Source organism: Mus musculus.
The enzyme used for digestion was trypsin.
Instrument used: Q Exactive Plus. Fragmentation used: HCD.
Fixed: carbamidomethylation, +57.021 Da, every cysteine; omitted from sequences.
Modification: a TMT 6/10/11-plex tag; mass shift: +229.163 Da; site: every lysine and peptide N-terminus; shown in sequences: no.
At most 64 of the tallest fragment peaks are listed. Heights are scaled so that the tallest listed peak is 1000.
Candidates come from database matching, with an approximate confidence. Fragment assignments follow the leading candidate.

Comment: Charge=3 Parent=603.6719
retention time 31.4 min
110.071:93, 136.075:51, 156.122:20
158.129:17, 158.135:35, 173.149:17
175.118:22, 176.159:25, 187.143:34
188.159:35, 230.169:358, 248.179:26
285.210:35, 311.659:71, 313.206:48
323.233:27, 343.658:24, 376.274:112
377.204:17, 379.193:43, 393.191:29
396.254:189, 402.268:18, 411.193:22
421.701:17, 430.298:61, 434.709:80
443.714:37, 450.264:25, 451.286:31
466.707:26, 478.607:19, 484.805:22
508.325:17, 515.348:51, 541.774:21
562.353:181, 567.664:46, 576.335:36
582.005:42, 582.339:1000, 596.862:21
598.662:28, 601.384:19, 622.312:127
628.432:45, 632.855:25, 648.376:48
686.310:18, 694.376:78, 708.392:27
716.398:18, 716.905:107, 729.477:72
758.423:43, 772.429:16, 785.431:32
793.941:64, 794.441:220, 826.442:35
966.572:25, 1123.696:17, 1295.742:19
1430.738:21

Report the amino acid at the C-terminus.
Lysine (K).

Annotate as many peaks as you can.
376.274 y1 +K, 323.233 y3^2 +LR, 430.298 y5^2 +LT, 1123.696 y7 +YT, 562.353 y7^2, 1295.742 y9 +GD, 648.376 y9^2, 716.905 y10^2 +H, 377.204 b1 +M(+15.99), 686.310 b4 +HGD, 343.658 b4^2, 515.348 y2-17, 628.432 y3-17, 729.477 y4-17, 708.392 y10-17^2, 450.264 b2-64, 622.312 b4-64, 466.707 b6-18^2, 582.339 parent-64^3, 110.071 Imm-H, 136.075 Imm-Y, 230.169 whole tag

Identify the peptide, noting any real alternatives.
M(+15.99)HGDYTLTLRK - 99%

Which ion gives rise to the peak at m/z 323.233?
The annotation at m/z 323.233 is y3^2, which stands for the last 3 residues (LRK), charge 2+.

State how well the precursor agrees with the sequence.
Theoretical m/z 603.6746; mass error -4.5 ppm.